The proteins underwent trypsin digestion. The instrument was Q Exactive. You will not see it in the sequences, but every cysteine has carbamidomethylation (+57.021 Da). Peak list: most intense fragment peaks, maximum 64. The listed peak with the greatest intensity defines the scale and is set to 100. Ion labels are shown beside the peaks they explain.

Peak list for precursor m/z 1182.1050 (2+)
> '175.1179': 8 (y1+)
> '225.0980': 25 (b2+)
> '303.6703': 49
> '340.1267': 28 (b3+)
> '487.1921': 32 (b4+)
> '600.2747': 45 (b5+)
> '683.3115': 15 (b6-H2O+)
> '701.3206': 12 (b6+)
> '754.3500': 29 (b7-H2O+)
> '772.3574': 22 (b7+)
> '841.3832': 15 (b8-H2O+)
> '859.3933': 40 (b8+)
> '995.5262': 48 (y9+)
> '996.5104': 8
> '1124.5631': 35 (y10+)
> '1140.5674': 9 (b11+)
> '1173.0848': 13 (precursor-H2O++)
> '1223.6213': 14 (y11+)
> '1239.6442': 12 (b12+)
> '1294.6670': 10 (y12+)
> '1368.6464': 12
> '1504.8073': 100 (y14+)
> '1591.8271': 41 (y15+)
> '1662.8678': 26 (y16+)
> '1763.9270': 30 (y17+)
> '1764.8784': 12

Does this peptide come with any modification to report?
No modification to report.

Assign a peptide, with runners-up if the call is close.
SHDFLTASPLAVEPSTGEVHLR - 0.99

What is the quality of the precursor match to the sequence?
From the calculated m/z, 1182.1031, an error of +1.6 ppm follows.

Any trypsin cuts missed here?
No, none.